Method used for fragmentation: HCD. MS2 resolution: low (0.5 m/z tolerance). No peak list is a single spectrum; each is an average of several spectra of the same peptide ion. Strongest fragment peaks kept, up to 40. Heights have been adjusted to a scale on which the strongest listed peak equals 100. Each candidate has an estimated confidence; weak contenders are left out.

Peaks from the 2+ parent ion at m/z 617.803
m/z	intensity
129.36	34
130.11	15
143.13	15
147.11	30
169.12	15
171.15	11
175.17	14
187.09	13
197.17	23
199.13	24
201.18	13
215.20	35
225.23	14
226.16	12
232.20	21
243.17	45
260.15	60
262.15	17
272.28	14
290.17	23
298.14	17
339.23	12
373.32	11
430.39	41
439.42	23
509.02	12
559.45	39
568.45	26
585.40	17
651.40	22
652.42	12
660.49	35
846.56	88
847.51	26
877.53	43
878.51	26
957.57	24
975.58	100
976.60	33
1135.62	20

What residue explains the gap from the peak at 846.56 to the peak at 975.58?
Delta = 129.02; match: glutamate (E) (residue mass 129.04).

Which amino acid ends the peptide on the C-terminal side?
K, lysine.

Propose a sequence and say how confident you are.
VC[Carbamidomethyl]EGETEGIIK (near certain)

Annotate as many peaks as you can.
y(9) at 975.58, y(8) at 846.56, b(2) at 260.15, y(4) at 430.39, y(5) at 559.45, y(6) at 660.49, y(9) M+1 at 976.60, y(1) at 147.11, y(8) M+1 at 847.51, y(10)++ at 568.45, y(9)-H2O or b(9)-H2O at 957.57, a(2) at 232.20, y(10) at 1135.62, y(1)-NH3 at 130.11, y(3) at 373.32

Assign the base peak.
m/z 975.58 corresponds to y(9), i.e. the last 9 residues (EGETEGIIK), charge 1+.